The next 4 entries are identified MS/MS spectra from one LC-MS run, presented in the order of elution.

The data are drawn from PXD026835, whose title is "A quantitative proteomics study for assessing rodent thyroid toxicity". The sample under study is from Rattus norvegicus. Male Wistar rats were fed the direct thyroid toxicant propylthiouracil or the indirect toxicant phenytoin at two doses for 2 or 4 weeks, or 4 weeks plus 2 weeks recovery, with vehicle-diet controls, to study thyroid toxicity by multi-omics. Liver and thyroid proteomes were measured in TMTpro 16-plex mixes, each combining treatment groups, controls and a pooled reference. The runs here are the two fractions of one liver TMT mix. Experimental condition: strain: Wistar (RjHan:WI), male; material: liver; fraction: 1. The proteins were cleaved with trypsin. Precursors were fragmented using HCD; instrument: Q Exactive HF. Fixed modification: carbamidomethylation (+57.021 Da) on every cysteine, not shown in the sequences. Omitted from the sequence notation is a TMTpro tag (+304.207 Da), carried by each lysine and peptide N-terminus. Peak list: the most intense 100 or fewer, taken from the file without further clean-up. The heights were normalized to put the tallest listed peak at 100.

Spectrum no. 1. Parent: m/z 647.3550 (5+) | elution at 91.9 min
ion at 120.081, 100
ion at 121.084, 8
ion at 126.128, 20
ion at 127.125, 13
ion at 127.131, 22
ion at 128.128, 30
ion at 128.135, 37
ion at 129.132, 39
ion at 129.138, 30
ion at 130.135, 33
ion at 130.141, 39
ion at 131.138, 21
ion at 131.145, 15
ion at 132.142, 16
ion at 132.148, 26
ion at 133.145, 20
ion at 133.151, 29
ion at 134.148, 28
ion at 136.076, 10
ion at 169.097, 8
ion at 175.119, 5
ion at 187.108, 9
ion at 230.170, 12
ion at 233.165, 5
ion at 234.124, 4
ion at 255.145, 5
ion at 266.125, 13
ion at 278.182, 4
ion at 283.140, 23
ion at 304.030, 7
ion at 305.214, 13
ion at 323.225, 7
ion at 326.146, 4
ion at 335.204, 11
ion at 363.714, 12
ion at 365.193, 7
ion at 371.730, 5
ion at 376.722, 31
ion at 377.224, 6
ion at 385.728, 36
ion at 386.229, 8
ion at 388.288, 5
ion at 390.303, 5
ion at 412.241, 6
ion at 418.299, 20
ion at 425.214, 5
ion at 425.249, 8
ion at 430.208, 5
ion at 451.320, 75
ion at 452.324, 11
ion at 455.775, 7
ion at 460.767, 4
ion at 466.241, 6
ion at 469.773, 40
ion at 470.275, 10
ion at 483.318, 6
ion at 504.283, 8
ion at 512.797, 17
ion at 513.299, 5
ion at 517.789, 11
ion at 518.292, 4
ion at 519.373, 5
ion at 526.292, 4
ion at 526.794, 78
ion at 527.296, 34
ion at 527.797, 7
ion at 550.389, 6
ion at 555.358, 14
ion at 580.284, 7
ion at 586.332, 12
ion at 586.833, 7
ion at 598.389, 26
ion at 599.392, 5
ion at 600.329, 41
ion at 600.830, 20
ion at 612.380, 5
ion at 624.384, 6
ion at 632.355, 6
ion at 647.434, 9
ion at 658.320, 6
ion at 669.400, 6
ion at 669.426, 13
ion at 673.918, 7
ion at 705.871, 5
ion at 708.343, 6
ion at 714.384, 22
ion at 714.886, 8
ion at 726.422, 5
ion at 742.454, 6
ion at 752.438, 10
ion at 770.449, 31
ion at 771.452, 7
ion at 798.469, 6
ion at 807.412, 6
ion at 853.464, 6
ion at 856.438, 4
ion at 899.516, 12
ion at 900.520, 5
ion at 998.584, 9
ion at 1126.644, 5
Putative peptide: LHGGTPANFLDVGGGATVHQVTEAFK as its M+1 isotope 99%
Fragment annotation: immonium F at 120.08, immonium F isotope at 121.08, tag reporter at 126.13, tag reporter at 127.13, tag reporter at 127.13, tag reporter at 128.13, tag reporter at 128.14, tag reporter at 129.13, tag reporter at 129.14, tag reporter at 130.14, tag reporter at 130.14, tag reporter at 131.14, tag reporter at 131.15, tag reporter at 132.14, tag reporter at 132.15, tag reporter at 133.15, tag reporter at 133.15, tag reporter at 134.15, int. PA at 169.10, int. HQ at 266.13, b2++ at 278.18, int. PAN at 283.14, intact tag at 305.21, b4++ at 335.20, int. VHQ at 365.19, b5-H2O++ at 376.72, b5-H2O++ isotope at 377.22, b5++ at 385.73, b5++ isotope at 386.23, a1+ at 390.30, b1+ at 418.30, b6-H2O++ at 425.25, int. PANF at 430.21, y1+ at 451.32, y1+ isotope at 452.32, b7-H2O++ at 460.77, int. TVHQ at 466.24, b7++ at 469.77, b7++ isotope at 470.28, b8-H2O++ at 517.79, b8-H2O++ isotope at 518.29, b8++ at 526.79, b8++ isotope at 527.30, b8++ 2nd isotope at 527.80, b2+ at 555.36, y2+ at 598.39, y2+ isotope at 599.39, b9++ at 600.33, b9++ isotope at 600.83, b3+ at 612.38, y8++ at 632.36, int. PANFLD at 658.32, b4+ at 669.40, y3+ at 669.43, b11-NH3++ at 705.87, b11++ at 714.38, b11++ isotope at 714.89, a5+ at 742.45, b5-H2O+ at 752.44, b5+ at 770.45, b5+ isotope at 771.45, y4+ at 798.47, y14++ at 853.46, y5+ at 899.52, y5+ isotope at 900.52, y6+ at 998.58, y7+ at 1126.64

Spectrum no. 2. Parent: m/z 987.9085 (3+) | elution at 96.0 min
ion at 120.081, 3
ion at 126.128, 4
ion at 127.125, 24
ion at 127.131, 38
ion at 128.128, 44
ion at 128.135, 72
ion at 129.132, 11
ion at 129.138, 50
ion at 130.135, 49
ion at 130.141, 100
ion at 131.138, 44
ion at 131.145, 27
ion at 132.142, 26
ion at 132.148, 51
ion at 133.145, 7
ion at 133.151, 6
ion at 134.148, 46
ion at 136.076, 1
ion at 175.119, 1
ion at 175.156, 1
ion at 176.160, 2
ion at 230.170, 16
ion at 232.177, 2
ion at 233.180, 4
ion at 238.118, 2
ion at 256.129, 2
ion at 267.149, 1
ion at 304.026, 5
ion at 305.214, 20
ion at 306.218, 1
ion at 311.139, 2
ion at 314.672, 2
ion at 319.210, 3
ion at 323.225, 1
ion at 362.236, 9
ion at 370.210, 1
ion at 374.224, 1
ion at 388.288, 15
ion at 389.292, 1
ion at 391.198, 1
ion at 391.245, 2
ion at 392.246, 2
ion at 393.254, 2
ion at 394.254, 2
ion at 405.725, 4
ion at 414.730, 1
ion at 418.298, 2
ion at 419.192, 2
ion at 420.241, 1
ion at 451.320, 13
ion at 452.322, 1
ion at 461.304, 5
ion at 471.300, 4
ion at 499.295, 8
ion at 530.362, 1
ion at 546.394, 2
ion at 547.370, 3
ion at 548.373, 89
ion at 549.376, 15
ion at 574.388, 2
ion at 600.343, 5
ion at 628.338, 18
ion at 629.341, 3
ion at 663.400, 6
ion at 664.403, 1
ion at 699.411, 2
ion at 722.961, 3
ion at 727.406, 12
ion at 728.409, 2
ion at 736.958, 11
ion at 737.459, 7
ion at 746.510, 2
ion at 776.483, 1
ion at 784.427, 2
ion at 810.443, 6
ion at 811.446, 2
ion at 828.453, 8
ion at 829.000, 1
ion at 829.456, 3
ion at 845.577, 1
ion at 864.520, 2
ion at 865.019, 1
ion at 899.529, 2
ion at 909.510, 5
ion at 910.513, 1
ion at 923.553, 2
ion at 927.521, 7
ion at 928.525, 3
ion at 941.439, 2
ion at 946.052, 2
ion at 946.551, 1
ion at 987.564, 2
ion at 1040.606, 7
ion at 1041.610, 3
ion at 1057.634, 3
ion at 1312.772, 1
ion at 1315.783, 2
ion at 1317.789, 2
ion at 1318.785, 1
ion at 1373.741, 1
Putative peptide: GHEVTVLKPSAYFFLDPK as its M+1 isotope 99%
Fragment annotation: immonium F at 120.08, tag reporter at 126.13, tag reporter at 127.13, tag reporter at 127.13, tag reporter at 128.13, tag reporter at 128.14, tag reporter at 129.13, tag reporter at 129.14, tag reporter at 130.14, tag reporter at 130.14, tag reporter at 131.14, tag reporter at 131.15, tag reporter at 132.14, tag reporter at 132.15, tag reporter at 133.15, tag reporter at 133.15, tag reporter at 134.15, immonium Y at 136.08, int. PSA-H2O at 238.12, int. PSA at 256.13, intact tag at 305.21, intact tag isotope at 306.22, int. YF at 311.14, b3++ at 314.67, b1+ at 362.24, b5-H2O++ at 405.73, b5++ at 414.73, int. PSAY at 419.19, y1+ at 451.32, y1+ isotope at 452.32, a2+ at 471.30, b2+ at 499.30, y2-H2O+ at 530.36, int. LK at 546.39, y2+ at 548.37, y2+ isotope at 549.38, a3+ at 600.34, b3+ at 628.34, b3+ isotope at 629.34, y3+ at 663.40, y3+ isotope at 664.40, a4+ at 699.41, b4+ at 727.41, b4+ isotope at 728.41, b8++ at 736.96, b8++ isotope at 737.46, int. TVLK at 746.51, y4+ at 776.48, b5-H2O+ at 810.44, b5-H2O+ isotope at 811.45, b5+ at 828.45, b10++ at 829.00, b5+ isotope at 829.46, b11++ at 864.52, b11++ isotope at 865.02, a6+ at 899.53, b6-H2O+ at 909.51, b6-H2O+ isotope at 910.51, y5+ at 923.55, b6+ at 927.52, b6+ isotope at 928.53, b12++ at 946.05, b12++ isotope at 946.55, b7+ at 1040.61, b7+ isotope at 1041.61, y9-H2O+ at 1373.74

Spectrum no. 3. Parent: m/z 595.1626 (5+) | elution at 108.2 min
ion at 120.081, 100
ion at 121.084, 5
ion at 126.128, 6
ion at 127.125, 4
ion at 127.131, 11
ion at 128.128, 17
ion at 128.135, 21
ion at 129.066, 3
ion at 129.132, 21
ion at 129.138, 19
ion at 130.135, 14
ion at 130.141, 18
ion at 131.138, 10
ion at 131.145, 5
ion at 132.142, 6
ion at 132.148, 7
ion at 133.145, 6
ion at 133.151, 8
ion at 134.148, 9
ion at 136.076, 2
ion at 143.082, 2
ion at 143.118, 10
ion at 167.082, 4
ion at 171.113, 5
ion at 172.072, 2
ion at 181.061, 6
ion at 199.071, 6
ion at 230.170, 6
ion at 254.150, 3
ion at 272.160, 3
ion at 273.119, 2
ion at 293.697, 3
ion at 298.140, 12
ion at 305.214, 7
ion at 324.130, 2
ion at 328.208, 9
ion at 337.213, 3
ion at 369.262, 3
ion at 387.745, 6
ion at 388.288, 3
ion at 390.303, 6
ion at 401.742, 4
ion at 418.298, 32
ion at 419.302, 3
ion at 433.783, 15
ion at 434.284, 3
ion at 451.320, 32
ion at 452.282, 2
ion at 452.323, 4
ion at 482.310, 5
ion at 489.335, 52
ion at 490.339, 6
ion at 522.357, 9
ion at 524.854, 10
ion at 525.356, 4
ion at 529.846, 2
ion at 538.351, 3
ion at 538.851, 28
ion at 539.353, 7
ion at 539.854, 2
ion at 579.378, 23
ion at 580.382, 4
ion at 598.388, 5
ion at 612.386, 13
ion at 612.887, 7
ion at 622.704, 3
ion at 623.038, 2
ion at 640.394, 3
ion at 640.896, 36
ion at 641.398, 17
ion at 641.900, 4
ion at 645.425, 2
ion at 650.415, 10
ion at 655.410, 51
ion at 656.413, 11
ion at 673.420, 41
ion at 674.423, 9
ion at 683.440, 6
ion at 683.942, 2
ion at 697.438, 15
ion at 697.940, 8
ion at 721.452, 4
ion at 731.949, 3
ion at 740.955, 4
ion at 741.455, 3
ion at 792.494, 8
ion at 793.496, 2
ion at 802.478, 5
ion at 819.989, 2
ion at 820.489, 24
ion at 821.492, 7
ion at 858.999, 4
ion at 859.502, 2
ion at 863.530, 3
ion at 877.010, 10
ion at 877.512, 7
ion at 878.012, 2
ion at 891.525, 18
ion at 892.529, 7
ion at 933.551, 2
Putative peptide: KEPLFGISTGNIITGLAAGAK as its M+1 isotope 99%
Fragment annotation: immonium F at 120.08, immonium F isotope at 121.08, tag reporter at 126.13, tag reporter at 127.13, tag reporter at 127.13, tag reporter at 128.13, tag reporter at 128.14, int. AG at 129.07, tag reporter at 129.13, tag reporter at 129.14, tag reporter at 130.14, tag reporter at 130.14, tag reporter at 131.14, tag reporter at 131.15, tag reporter at 132.14, tag reporter at 132.15, tag reporter at 133.15, tag reporter at 133.15, tag reporter at 134.15, int. AA at 143.08, int. GI-CO at 143.12, int. GI at 171.11, int. GN at 172.07, int. ITG-H2O at 254.15, int. ITG at 272.16, int. TGN at 273.12, intact tag at 305.21, b1++ at 369.26, b2++ at 433.78, b2++ isotope at 434.28, y1+ at 451.32, y1+ isotope at 452.32, b3++ at 482.31, y2+ at 522.36, b4-H2O++ at 529.85, b4++ at 538.85, b4++ isotope at 539.35, b4++ 2nd isotope at 539.85, y3+ at 579.38, y3+ isotope at 580.38, b5++ at 612.39, b5++ isotope at 612.89, b6++ at 640.90, b6++ isotope at 641.40, b6++ 2nd isotope at 641.90, y4+ at 650.42, b7++ at 697.44, b7++ isotope at 697.94, y5+ at 721.45, b8-H2O++ at 731.95, b8++ at 740.96, b8++ isotope at 741.46, b10++ at 819.99, b10++ isotope at 820.49, b11++ at 877.01, b11++ isotope at 877.51, b11++ 2nd isotope at 878.01, b12++ at 933.55

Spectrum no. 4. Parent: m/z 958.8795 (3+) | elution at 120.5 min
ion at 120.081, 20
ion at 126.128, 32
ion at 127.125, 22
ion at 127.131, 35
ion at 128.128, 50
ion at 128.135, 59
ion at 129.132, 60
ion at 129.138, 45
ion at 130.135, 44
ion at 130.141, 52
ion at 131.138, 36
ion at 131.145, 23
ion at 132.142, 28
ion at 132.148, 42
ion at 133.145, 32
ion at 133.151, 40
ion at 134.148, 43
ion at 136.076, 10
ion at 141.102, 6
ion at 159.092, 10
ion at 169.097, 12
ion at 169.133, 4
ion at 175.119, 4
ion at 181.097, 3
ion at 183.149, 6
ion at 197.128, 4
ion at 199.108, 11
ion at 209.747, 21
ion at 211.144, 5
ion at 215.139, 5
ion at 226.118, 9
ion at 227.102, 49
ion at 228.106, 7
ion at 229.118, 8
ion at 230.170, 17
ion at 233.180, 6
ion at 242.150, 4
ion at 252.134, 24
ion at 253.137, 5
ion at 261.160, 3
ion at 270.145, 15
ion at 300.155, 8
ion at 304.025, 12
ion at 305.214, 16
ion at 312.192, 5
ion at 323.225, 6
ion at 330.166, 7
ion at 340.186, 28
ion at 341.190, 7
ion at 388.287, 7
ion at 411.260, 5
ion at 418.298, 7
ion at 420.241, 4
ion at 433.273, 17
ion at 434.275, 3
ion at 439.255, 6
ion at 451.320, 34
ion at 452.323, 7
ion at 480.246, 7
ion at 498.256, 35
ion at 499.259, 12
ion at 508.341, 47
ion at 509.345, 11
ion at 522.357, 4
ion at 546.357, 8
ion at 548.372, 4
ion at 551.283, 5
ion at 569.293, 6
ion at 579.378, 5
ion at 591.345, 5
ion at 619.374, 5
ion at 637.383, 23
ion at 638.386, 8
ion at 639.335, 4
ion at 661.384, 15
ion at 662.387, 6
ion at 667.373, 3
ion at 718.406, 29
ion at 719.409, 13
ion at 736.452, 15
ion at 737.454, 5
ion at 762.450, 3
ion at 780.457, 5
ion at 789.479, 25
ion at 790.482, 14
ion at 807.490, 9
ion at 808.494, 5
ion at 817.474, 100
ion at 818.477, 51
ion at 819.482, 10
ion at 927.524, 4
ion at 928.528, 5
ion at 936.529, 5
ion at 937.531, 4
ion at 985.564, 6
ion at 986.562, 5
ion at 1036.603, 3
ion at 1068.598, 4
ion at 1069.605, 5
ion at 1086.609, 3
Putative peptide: QLDGVPATIDALPEIVEAVEGK as its M+2 isotope 99%
Fragment annotation: tag reporter at 126.13, tag reporter at 127.13, tag reporter at 127.13, tag reporter at 128.13, tag reporter at 128.14, tag reporter at 129.13, tag reporter at 129.14, tag reporter at 130.14, tag reporter at 130.14, tag reporter at 131.14, tag reporter at 131.15, tag reporter at 132.14, tag reporter at 132.15, tag reporter at 133.15, tag reporter at 133.15, tag reporter at 134.15, int. PA-CO at 141.10, int. PA at 169.10, int. VP-CO at 169.13, int. LP-CO at 183.15, int. VP at 197.13, int. PE-CO at 199.11, int. LP at 211.14, int. TI at 215.14, int. PE at 227.10, int. PE isotope at 228.11, int. LD at 229.12, int. PAT-H2O at 252.13, int. PAT-H2O isotope at 253.14, int. PAT at 270.15, int. IDA at 300.16, intact tag at 305.21, int. TID at 330.17, int. LPE at 340.19, int. LPE isotope at 341.19, b1+ at 433.27, b1+ isotope at 434.28, int. PEIV at 439.26, y1+ at 451.32, y1+ isotope at 452.32, int. PATID at 498.26, int. PATID isotope at 499.26, y2+ at 508.34, y2+ isotope at 509.35, b2+ at 546.36, int. PATIDA at 569.29, y3-H2O+ at 619.37, y3+ at 637.38, y3+ isotope at 638.39, int. PEIVEA at 639.34, b3+ at 661.38, b3+ isotope at 662.39, b4+ at 718.41, b4+ isotope at 719.41, y4+ at 736.45, y4+ isotope at 737.45, y5-H2O+ at 789.48, y5-H2O+ isotope at 790.48, y5+ at 807.49, y5+ isotope at 808.49, b5+ at 817.47, b5+ isotope at 818.48, b5+ 2nd isotope at 819.48, y6+ at 936.53, y6+ isotope at 937.53, b7+ at 985.56, b7+ isotope at 986.56, b8-H2O+ at 1068.60, b8-H2O+ isotope at 1069.61, b8+ at 1086.61